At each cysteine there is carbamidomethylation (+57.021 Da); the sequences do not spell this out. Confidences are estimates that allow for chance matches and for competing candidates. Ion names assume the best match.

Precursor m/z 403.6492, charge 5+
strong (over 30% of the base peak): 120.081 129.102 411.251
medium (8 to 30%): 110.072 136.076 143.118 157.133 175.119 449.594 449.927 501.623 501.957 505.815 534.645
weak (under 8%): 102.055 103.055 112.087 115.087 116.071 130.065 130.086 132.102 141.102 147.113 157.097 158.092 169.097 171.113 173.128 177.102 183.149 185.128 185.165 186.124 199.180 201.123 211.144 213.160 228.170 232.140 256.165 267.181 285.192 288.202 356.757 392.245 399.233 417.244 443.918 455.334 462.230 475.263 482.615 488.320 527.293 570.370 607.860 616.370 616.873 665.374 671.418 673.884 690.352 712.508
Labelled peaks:
m/z 175.119: y(1)
m/z 488.320: y(4)
m/z 616.370: y(11)++
m/z 411.251: y(11)+++
m/z 673.884: y(12)++
m/z 449.594: y(12)+++
m/z 482.615: y(13)+++
m/z 501.623: y(14)+++
m/z 534.645: y(15)+++
m/z 392.245: y(18)^5
m/z 186.124: b(2)
m/z 285.192: b(3)
m/z 158.092: y(1)-NH3
m/z 505.815: y(9)-NH3++
m/z 607.860: y(11)-NH3++
m/z 665.374: y(12)-NH3++
m/z 169.097: b(2)-NH3
m/z 267.181: b(3)-H2O
m/z 256.165: int VGV
m/z 455.334: int KVKV
m/z 112.087: immonium R-NH3
m/z 120.081: immonium F
m/z 449.927: y(12)+++ isotope
m/z 501.957: y(14)+++ isotope
m/z 616.873: y(11)++ isotope
Putative IDs:
1) GKVKVGVN[Deamidated]GFGRIGRLVTR (99%)
Chemical formula: C89H156N30O23 | Calculated monoisotopic mass: 2013.1960 Da | Explained intensity: 48% | Backbone bonds with an ion: 10 of 18 | Protein match: Glyceraldehyde-3-phosphate dehydrogenase (GAPDH, P04406) | Protein positions: 2-20 | Taxon: Homo sapiens | Observed mass: 2013.210 Da

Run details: The sample is from Homo sapiens. Recorded for this sample: method: Q Exactive, nanoUPLC C18, data-dependent MS/MS; material: archaeological dental calculus; extract: FASP tryptic peptides. Digestion was done with trypsin. Fragmentation = HCD.